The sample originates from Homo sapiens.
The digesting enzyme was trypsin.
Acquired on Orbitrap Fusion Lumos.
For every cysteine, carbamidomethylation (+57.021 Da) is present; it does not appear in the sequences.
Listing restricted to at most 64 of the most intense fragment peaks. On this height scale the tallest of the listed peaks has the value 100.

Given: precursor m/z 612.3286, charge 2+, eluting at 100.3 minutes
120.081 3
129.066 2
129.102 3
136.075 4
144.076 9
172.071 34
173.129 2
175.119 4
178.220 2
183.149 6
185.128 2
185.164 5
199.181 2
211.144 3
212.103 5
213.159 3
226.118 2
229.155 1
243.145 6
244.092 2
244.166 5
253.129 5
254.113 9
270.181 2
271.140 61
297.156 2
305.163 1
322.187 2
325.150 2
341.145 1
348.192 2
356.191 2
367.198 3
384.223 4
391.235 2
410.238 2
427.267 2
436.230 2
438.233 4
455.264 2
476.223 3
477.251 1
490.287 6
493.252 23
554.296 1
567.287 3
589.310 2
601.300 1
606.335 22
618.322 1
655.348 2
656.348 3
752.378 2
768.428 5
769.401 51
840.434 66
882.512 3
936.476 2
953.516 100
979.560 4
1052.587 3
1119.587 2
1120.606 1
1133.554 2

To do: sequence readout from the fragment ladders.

The precursor's neutral mass is 1222.643 Da, given m/z 612.3286 and charge 2+.

y ladder from the C-terminus, baseline water + proton = 19.018:
y1 175.119: +156.101 = R
y2 322.187: +147.068 = F
y3 436.230: +114.043 = N
y4 493.252: +57.022 = G
y5 606.335: +113.083 = L/I
y6 769.401: +163.066 = Y
y7 840.434: +71.033 = A
y8 953.516: +113.082 = L/I
y9 1052.587: +99.071 = V
Spacing between the final y ion and MH+: 171.06 = a mass that would fit G + N

Stepping through the b ions from the N-terminus, beginning from a proton (1.007):
b2 172.071: +171.064 = a mass that would fit G + N
b3 271.140: +99.069 = V
b4 384.223: +113.083 = L/I
b5 455.264: +71.041 = A
b6 618.322: +163.058 = Y

Partial sequence: (171.064 Da)VLAYLGNFR. Any L could be I.

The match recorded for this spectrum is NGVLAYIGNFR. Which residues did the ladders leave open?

NG accounts for the 171.064 gap (calc. 171.064).
The peptide's calculated mass is 1222.646 Da.

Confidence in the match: 99%
Identified fragments:
y8 953.516
y7 840.434
b3 271.140
y6 769.401
b2 172.071
y4 493.252
y5 606.335
b3-17 254.113
a2 144.076
a3 243.145
internal VL-28 185.164
b3-18 253.129
y1 175.119
b4 384.223
Y immonium 136.075
b5-17 438.233
y9 1052.587
F immonium 120.081
internal VL 213.159
b4-17 367.198
y4-17 476.223
y2 322.187
internal LAY 348.192
a5 427.267
y3 436.230
b5 455.264
internal GVL 270.181
internal LA 185.128
y5-17 589.310
y6-17 752.378
b6-17 601.300
y2-17 305.163
b6 618.322
Likely also present: AGDPILTYFPK (2+), giving b2 129.066, b3 244.092, y2 244.166, b4 341.145, y3 391.235, y4 554.296, y5 655.348, y6 768.428